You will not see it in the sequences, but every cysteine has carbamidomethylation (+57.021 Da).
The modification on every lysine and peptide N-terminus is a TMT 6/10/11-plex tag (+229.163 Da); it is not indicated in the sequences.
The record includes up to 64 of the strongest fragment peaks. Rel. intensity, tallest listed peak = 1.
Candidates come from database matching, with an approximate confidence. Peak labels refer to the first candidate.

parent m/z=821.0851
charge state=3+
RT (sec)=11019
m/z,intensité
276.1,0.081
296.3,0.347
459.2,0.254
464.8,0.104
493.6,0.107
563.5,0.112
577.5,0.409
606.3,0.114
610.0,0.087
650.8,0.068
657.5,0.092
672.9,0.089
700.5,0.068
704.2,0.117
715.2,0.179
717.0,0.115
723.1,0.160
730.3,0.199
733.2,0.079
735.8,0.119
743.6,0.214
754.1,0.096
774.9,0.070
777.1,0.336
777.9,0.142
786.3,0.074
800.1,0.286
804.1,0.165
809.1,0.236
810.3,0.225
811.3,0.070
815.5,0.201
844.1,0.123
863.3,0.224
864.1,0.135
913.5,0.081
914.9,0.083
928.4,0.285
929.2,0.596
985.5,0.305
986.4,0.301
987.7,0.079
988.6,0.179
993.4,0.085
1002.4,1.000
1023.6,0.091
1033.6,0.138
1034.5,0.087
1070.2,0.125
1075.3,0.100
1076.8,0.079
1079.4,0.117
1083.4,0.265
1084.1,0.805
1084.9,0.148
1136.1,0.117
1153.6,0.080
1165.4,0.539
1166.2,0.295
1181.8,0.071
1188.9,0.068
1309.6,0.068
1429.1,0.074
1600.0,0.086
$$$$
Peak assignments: {"y2 +YN": 296.3, "y3 +Y": 459.2, "y4 +F": 606.3, "y6 +QE": 863.3, "y8 +GI": 1033.6, "b5": 815.5, "b7 +LG": 985.5, "b9 +PA": 1153.6, "b9²⁺": 577.5, "b10²⁺ +F": 650.8, "b11²⁺ +Q": 715.2, "b12²⁺ +G": 743.6, "b13²⁺ +I": 800.1, "b16²⁺ +QEF": 1002.4, "b17²⁺ +Y": 1083.4, "b18²⁺ +Y": 1165.4, "b6 or b15²⁺": 928.4, "y8+i": 1034.5}
Candidate sequences: {"WTGLQLGPAFQGIQEFYYN": "90%"}
Molecular formula: C115[13C]4H166N25[15N]O31
Calculated monoisotopic mass: 2460.2317 Da
Intensity explained: 42%
Bond coverage: 11 of 18
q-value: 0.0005
Species: Paratrimastix pyriformis
Neutral mass: 2460.233 Da
Specificity: one end was not made by the enzyme
Order taken from the database: W1-Q5, L6-G7, P8-A9, Q14-E15

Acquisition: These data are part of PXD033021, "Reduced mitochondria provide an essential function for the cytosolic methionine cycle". The sample is from Paratrimastix pyriformis. Conditions of this sample: material: cells; tmt channels: differential centrifugation subcellular fractions (LOPIT). Digestion was done with trypsin. Measured on Orbitrap Fusion (CID). Fragment m/z values are accurate only to about 0.5.